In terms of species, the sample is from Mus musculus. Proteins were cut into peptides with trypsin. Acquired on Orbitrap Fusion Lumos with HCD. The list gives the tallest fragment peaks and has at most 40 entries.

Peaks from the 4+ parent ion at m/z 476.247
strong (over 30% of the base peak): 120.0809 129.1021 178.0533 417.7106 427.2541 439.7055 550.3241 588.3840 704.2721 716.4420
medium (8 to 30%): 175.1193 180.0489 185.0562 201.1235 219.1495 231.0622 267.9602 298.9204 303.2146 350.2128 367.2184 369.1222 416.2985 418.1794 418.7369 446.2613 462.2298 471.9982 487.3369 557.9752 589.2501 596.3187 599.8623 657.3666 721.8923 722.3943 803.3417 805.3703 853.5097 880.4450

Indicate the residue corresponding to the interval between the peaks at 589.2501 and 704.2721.
The spacing of 115.0220 matches aspartate (D), whose residue mass is 115.0269.

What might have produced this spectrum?
N[+0.9840]DTKEDVFVHQTAIKR
ID confidence: 0.98

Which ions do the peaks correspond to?
F immonium (120.0809), y1 (175.1193), b2 (231.0622), y2 (303.2146), y6-NH3^2+ (350.2128), y9^3+ (367.2184), y3 (416.2985), y7-NH3^2+ (418.7369), y7^2+ (427.2541), prec-NH3^4+ (471.9982), y4 (487.3369), y9^2+ (550.3241), y14^3+ (557.9752), y5 (588.3840), b5 (589.2501), y15^3+ (596.3187), y10^2+ (599.8623), y11^2+ (657.3666), b6 (704.2721), y6 (716.4420), y12^2+ (721.8923), y12^2+ 13C (722.3943), b7 (803.3417), y7 (853.5097)

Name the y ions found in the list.
y1, y2, y3, y4, y5, y6, y7, y9, y10, y11, y12, y14 and y15.

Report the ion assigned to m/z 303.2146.
Ion y2 is the peak at m/z 303.2146: the last 2 residues (KR), charge 1+.

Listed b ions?
b2, b5, b6 and b7.

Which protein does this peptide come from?
Y-box-binding protein 2 (Ybx2, Q9Z2C8), residues 115 to 130.